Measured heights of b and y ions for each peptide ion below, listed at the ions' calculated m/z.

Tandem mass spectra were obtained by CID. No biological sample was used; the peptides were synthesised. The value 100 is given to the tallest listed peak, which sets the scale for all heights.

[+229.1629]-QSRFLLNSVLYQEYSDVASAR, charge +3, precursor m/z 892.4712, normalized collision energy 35
301.185 5 b3^2
333.188 5 y3
358.229 5 b1
374.719 2 b4^2
404.225 7 y4
431.261 5 b5^2
487.803 2 b6^2
503.294 43 y5
544.824 20 b7^2
588.340 41 b8^2
601.362 7 b3
618.321 14 y6
637.875 86 b9^2
644.794 5 y11^2
694.417 100 b10^2
701.336 7 y12^2
705.353 30 y7
748.430 5 b4
775.948 89 b11^2
794.386 5 y14^2
839.978 57 b12^2
851.408 16 y15^2
861.514 82 b5
868.416 57 y8
904.499 41 b13^2
964.492 5 y17^2
974.598 14 b6
986.031 20 b14^2
997.458 61 y9
1029.547 20 b15^2
1038.026 7 y18^2
1087.060 82 b16^2
1088.641 7 b7
1125.517 45 y10
1136.594 18 b17^2
1159.592 25 y20^2
1172.113 25 b18^2
1175.673 7 b8
1215.629 16 b19^2
1251.147 11 b20^2
1274.742 25 b9
1288.580 45 y11
1387.826 14 b10
1401.664 23 y12
1550.889 5 b11

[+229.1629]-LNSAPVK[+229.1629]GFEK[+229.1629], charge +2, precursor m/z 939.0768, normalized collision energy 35
343.254 11 b1
376.276 18 y1
457.297 15 b2
505.318 8 y2
533.837 3 y5^2
544.329 30 b3
584.876 8 b7^2
613.387 2 b8^2
615.366 45 b4
631.897 30 y7^2
652.387 5 y3
667.416 9 y8^2
686.921 6 b9^2
709.408 32 y4
710.932 18 y9^2
712.419 3 b5
751.443 14 b10^2
767.953 22 y10^2
811.488 13 b6
1066.666 21 y5
1165.734 3 y6
1168.745 25 b7
1225.767 6 b8
1262.787 100 y7
1333.824 17 y8
1372.835 9 b9
1420.856 15 y9
1501.878 28 b10
1534.899 28 y10

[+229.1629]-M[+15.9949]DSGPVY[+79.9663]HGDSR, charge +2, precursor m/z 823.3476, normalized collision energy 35
262.151 13 y2
377.178 9 y3
434.199 2 y4
457.182 1 y7^2
492.233 15 b2
534.219 2 y9^2
571.258 6 y5
579.265 6 b3
606.752 2 b8^2
635.248 3 y11^2
636.286 6 b4
692.776 5 b10^2
733.339 12 b5
736.292 10 b11^2
814.288 100 y6
832.407 2 b6
1010.409 5 y8
1067.431 4 y9
1075.437 4 b7
1154.463 26 y10
1212.496 3 b8
1269.490 4 y11
1384.544 20 b10
1471.576 5 b11

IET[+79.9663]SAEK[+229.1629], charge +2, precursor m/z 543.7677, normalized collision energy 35
243.134 12 b2
332.197 3 y4^2
376.276 79 y1
422.704 3 y5^2
424.148 13 b3
487.226 19 y6^2
505.318 100 y2
576.355 26 y3
582.217 7 b5
663.387 21 y4
711.260 9 b6
844.401 26 y5

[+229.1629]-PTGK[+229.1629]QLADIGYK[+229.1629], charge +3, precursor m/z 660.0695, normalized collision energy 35
376.276 5 y1
421.779 2 b4^2
428.271 1 b2
485.808 12 b5^2
539.339 5 y2
542.350 16 b6^2
577.869 14 b7^2
596.361 17 y3
635.382 100 b8^2
691.924 13 b9^2
709.445 34 y4
720.435 11 b10^2
747.458 2 y9^2
775.969 5 y10^2
801.966 5 b11^2
824.472 9 y5
826.493 5 y11^2
842.550 1 b4
895.509 7 y6
1008.593 2 y7
1269.757 1 b8

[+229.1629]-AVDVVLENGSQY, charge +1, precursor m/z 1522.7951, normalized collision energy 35
515.303 76 b3
614.371 55 b4
697.279 1 y6
713.440 91 b5
810.363 3 y7
826.524 73 b6
909.431 2 y8
955.566 100 b7
1008.500 1 y9
1069.609 72 b8
1126.631 38 b9
1213.663 47 b10
1222.595 1 y11
1341.721 84 b11

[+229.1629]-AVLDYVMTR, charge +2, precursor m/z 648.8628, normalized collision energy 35
301.207 9 b1
400.276 9 b2
498.763 2 y8^2
506.276 5 y4
513.360 23 b3
628.387 100 b4
669.339 86 y5
784.366 7 y6
791.450 14 b5
890.518 19 b6
897.450 12 y7
996.518 12 y8
1021.559 9 b7
1122.607 9 b8

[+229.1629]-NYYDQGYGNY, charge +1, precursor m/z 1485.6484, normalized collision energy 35
507.276 8 b2
670.340 15 b3
785.367 100 b4
913.425 30 b5
970.447 26 b6
1133.510 46 b7
1142.443 1 y9
1190.532 19 b8
1304.574 47 b9

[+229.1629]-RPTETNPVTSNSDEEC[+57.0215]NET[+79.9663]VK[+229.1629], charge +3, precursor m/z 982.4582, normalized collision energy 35
376.276 11 y1
386.271 3 b1
464.756 3 b6^2
475.344 7 y2
513.282 4 b7^2
562.817 6 b8^2
613.341 5 b9^2
656.358 3 y3
656.857 2 b10^2
713.414 6 b4
716.797 1 y9^2
757.394 4 b12^2
760.313 1 y10^2
785.401 3 y4
814.908 39 b13^2
817.334 3 y11^2
860.850 2 y12^2
879.429 12 b14^2
899.444 3 y5
911.374 3 y13^2
928.505 10 b6
943.950 100 b15^2
960.908 18 y14^2
1009.435 1 y15^2
1023.965 3 b16^2
1025.558 1 b7
1080.987 8 b17^2
1124.626 5 b8
1145.508 11 b18^2
1188.517 15 y7
1225.674 3 b9
1232.025 4 y19^2
1280.552 2 y20^2
1285.549 2 b20^2
1312.706 1 b10
1317.560 4 y8
1519.619 1 y10
1628.808 1 b13

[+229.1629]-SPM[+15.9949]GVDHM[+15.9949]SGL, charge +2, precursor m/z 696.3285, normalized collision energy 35
317.202 10 b1
423.191 10 y4
485.237 70 b7^2
538.231 5 y10^2
558.754 100 b8^2
560.250 30 y5
561.290 25 b3
602.270 40 b9^2
618.312 5 b4
630.781 45 b10^2
675.277 35 y6
717.380 30 b5
831.367 10 y8
832.407 45 b6
969.466 30 b7
1075.455 10 y10

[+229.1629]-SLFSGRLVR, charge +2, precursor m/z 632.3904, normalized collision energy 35
272.190 1 y4^2
274.187 5 y2
317.202 21 b1
344.217 1 y6^2
387.271 15 y3
417.751 4 y7^2
430.286 26 b2
439.258 30 b6^2
474.293 10 y8^2
495.800 10 b7^2
543.373 11 y4
545.335 62 b8^2
577.355 27 b3
600.394 77 y5
664.387 15 b4
687.426 10 y6
721.408 5 b5
834.494 21 y7
877.509 15 b6
947.578 14 y8
990.593 10 b7
1089.662 100 b8

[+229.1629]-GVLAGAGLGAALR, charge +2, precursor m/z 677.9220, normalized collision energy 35
287.192 34 b1
288.203 5 y2
359.240 7 y3
386.260 65 b2
430.277 3 y4
487.299 12 y5
499.344 75 b3
534.830 2 y12^2
570.381 55 b4
600.383 8 y6
627.403 36 b5
657.404 29 y7
698.440 30 b6
728.441 15 y8
755.461 67 b7
785.463 90 y9
856.500 91 y10
868.545 29 b8
925.567 23 b9
969.584 100 y11
996.604 30 b10
1067.641 41 b11
1068.652 36 y12
1180.725 23 b12